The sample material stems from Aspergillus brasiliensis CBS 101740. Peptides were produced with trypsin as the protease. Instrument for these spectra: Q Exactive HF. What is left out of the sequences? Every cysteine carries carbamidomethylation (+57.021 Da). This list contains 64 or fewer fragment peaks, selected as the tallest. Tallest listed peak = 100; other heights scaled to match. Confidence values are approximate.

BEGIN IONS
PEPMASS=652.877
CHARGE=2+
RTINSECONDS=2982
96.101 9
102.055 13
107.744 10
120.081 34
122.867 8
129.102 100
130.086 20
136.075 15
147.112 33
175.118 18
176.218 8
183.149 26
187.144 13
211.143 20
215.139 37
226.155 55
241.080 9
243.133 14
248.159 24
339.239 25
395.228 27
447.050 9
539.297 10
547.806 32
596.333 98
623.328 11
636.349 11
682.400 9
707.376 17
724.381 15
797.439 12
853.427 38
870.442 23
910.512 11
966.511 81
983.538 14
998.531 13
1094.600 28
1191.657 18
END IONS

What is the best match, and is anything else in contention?
IPKLETLDFTK
Certainty: confident
Alternatives: n/a

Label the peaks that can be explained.
imm. E	102.055
imm. F	120.081
y_1-18	129.102
y_1-17	130.086
y_1	147.112
a_2	183.149
TL-28 internal	187.144
b_2	211.143
TL internal	215.139
PK internal	226.155
LE internal	243.133
y_2	248.159
b_3	339.239
y_3	395.228
y_9-17^2	539.297
y_9^2	547.806
y_10^2	596.333
y_6	724.381
y_7	853.427
b_8	910.512
y_8	966.511
y_9	1094.600
y_10	1191.657

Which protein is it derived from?
Alcohol dehydrogenase-like N-terminal domain-containing protein (ASPBRDRAFT_45633, A0A1L9UCB3), residues 271 to 281.

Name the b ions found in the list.
b2, b3 and b8.

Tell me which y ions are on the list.
y1, y2, y3, y6, y7, y8, y9 and y10.

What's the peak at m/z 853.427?
At m/z 853.427 the ion is y_7, which denotes the last 7 residues (ETLDFTK), charge 1+.